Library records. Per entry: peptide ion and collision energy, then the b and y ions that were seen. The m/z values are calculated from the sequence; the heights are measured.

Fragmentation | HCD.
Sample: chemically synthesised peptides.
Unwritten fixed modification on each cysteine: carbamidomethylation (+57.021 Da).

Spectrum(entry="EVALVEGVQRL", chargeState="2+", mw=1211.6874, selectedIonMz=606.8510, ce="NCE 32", m_z=np.array([132.102, 229.118, 288.203, 300.155, 400.735, 413.239, 416.262, 512.308, 515.330, 541.304, 572.352, 701.394, 800.462, 913.547, 984.584]), rel=np.array([13, 31, 5, 37, 2, 13, 8, 4, 7, 3, 61, 100, 89, 35, 62]), ion=["y1", "b2", "y2", "b3", "y7²⁺", "b4", "y3", "b5", "y4", "b10²⁺", "y5", "y6", "y7", "y8", "y9"])

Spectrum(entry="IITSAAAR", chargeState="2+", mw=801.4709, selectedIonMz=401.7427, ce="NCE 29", m_z=np.array([175.119, 227.175, 246.156, 288.659, 317.193, 328.223, 388.230, 475.262, 576.310, 689.394]), rel=np.array([8, 11, 1, 1, 3, 1, 6, 14, 100, 11]), ion=["y1", "b2", "y2", "y6²⁺", "y3", "b3", "y4", "y5", "y6", "y7"])

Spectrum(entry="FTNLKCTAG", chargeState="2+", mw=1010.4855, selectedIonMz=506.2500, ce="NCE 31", m_z=np.array([147.076, 248.124, 249.123, 363.166, 408.155, 432.716, 433.215, 468.734, 476.250, 536.250, 604.345, 649.334, 763.377, 764.376, 864.424, 865.424]), rel=np.array([34, 3, 85, 36, 18, 6, 11, 2, 19, 74, 3, 35, 100, 44, 40, 45]), ion=["y2", "y3", "b2", "b3", "y4", "y8²⁺", "b7²⁺", "b8²⁺", "b4", "y5", "b5", "y6", "y7", "b6", "y8", "b7"])

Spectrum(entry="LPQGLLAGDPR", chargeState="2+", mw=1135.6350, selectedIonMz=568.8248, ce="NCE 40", m_z=np.array([175.119, 211.144, 272.172, 339.203, 396.224, 444.220, 509.308, 515.257, 628.341, 798.447, 926.505]), rel=np.array([34, 17, 100, 4, 9, 1, 4, 3, 2, 5, 3]), ion=["y1", "b2", "y2", "b3", "b4", "y4", "b5", "y5", "y6", "y8", "y9"])

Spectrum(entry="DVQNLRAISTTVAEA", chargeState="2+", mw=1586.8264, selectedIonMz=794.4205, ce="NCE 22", m_z=np.array([219.098, 290.135, 389.203, 600.323, 623.344, 649.857, 678.330, 685.375, 749.897, 910.510, 1098.590, 1199.638, 1298.706, 1369.743]), rel=np.array([32, 44, 22, 23, 73, 36, 19, 73, 89, 100, 40, 31, 75, 33]), ion=["y2", "y3", "y4", "b11²⁺", "y12²⁺", "b12²⁺", "y7", "b13²⁺", "b14²⁺", "b8", "b10", "b11", "b12", "b13"])

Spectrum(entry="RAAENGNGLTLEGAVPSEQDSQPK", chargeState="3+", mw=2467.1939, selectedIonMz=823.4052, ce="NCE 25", m_z=np.array([147.113, 244.166, 299.183, 357.170, 372.224, 385.681, 428.225, 442.223, 459.256, 492.746, 508.238, 542.268, 549.289, 557.772, 574.283, 613.810, 621.802, 642.321, 677.839, 702.342, 713.333, 727.373, 770.354, 831.384, 883.438, 918.416, 984.486, 1015.469, 1097.570, 1113.025, 1114.537, 1185.575, 1226.612, 1242.596, 1283.634, 1354.671, 1371.639, 1453.739]), rel=np.array([1, 8, 1, 1, 1, 1, 2, 1, 3, 8, 43, 1, 4, 7, 2, 12, 1, 37, 26, 2, 3, 5, 3, 2, 12, 3, 9, 100, 5, 1, 9, 2, 3, 6, 2, 9, 2, 11]), ion=["y1", "y2", "b3", "b7²⁺", "y3", "b8²⁺", "b4", "b9²⁺", "y4", "b10²⁺", "y9²⁺", "b5", "b11²⁺", "y10²⁺", "y5", "b12²⁺", "y12²⁺", "b13²⁺", "b14²⁺", "y6", "b7", "b15²⁺", "b8", "y7", "b9", "y8", "b10", "y9", "b11", "b22²⁺", "y10", "y11", "b12", "y12", "b13", "b14", "y13", "b15"])